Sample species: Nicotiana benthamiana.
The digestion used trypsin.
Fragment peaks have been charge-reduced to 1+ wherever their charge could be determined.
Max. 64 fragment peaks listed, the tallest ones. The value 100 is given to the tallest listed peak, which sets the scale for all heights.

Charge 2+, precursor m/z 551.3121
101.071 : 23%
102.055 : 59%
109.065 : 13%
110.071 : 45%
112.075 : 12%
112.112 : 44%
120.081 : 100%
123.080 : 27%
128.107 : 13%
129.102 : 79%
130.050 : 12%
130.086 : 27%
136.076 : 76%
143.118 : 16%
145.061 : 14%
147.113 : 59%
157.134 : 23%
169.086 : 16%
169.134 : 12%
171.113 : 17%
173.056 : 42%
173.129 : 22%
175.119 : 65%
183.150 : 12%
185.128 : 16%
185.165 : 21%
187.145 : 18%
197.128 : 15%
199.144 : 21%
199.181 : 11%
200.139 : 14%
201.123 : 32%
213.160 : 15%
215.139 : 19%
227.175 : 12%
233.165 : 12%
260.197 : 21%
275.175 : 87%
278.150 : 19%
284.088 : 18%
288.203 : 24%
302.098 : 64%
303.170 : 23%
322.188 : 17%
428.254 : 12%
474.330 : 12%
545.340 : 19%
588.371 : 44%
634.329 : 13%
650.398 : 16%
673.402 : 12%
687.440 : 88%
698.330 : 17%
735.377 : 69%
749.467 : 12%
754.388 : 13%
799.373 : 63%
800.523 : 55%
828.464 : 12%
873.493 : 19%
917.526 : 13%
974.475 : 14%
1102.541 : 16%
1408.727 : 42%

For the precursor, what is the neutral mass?
In daltons, 1100.610, from (m/z − 1.00728) × 2.

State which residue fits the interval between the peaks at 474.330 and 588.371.
Subtraction gives 114.041, which matches the residue mass of asparagine (N) (114.043).

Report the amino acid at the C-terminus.
Lysine, written K.

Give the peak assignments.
{"y1 +K": 147.113, "y2 +I": 260.197, "y4 +TL": 474.330, "y5 +N": 588.371, "y6 +V": 687.440, "y7 +L": 800.523, "b2 +DG": 173.056, "b3 +E": 302.098, "y1-H2O": 129.102, "y1-NH3": 130.086, "b3-H2O": 284.088, "a2": 145.061, "imm E": 102.055}

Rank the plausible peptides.
1. DGELVNTLIK, probability 99%

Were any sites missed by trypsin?
Count: 0.

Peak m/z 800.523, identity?
The ion y7 gives the peak at m/z 800.523; it corresponds to the last 7 residues (LVNTLIK), charge 1+.

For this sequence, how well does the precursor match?
Against the calculated m/z of 551.3111, the error is +1.7 ppm.

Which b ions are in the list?
b2 and b3.